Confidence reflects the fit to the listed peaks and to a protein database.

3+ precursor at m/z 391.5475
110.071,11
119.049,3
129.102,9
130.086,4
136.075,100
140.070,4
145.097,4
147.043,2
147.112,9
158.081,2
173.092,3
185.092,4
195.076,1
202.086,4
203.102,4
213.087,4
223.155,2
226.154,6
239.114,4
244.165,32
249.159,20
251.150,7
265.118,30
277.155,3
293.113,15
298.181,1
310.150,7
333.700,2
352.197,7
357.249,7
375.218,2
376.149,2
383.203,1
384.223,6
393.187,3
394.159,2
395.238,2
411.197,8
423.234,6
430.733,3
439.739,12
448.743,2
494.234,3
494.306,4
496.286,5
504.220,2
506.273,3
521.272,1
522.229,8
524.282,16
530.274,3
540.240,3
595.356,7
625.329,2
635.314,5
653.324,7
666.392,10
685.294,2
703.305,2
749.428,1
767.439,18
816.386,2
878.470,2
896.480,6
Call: IYQ[+0.9840]TATHLPK
Match confidence: 0.99
Competing matches: none close
Modifications: deamidation on Q3
Chemical formula: C54H85N13O16
Monoisotopic mass: 1171.6237 Da
Mass error: -2.6 ppm
Share of listed intensity explained: 80%
Bond coverage: 9 of 9
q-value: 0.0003
Observed mass: 1171.621 Da
Fragment matches: 110.071 = immonium H; 129.102 = y1-H2O; 130.086 = y1-NH3; 136.075 = immonium Y; 145.097 = int(TA-CO); 147.112 = y1; 173.092 = int(TA); 223.155 = int(HL-CO); 226.154 = y2-H2O; 239.114 = int(TH); 244.165 = y2; 249.159 = a2; 251.150 = int(HL); 265.118 = int(YQ[+0.9840]-CO); 277.155 = b2; 293.113 = int(YQ[+0.9840]); 298.181 = y5++; 310.150 = int(ATH); 333.700 = y6++; 352.197 = int(THL); 357.249 = y3; 375.218 = y7-H2O++; 376.149 = int(YQ[+0.9840]T-H2O); 384.223 = y7++; 394.159 = int(YQ[+0.9840]T); 411.197 = int(TATH); 423.234 = int(ATHL); 439.739 = y8-H2O++; 448.743 = y8++; 494.306 = y4; 521.272 = y9-H2O++; 530.274 = y9++; 595.356 = y5; 666.392 = y6; 749.428 = y7-H2O; 767.439 = y7; 816.386 = b7; 878.470 = y8-H2O; 896.480 = y8

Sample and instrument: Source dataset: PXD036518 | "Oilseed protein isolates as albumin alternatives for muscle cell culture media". Sample conditions: organism: Brassica napus; material: rapeseed protein isolate; extract: alkaline extraction, acid precipitation, soluble at pH 7.2, ultrafiltration 3 kDa. Peptides were produced with trypsin as the protease. Measured on Orbitrap Exploris 480 (HCD).